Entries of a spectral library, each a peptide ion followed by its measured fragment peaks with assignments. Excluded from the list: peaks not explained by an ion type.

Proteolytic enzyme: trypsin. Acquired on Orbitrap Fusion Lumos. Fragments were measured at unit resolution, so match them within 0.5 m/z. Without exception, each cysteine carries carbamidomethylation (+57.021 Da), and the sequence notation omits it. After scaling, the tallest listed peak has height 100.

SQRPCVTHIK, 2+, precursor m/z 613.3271
110.06	66	imm. H
147.07	100	y1
242.03	11	y2-18
260.24	87	y2
355.36	10	b3-17
379.10	16	y6^2+ or y3-18
597.48	54	y5
629.22	29	b5
728.15	59	b6
811.25	33	b7-18
829.41	95	b7
836.43	12	y7-18
854.42	23	y7
966.25	58	b8
Reliability: almost certain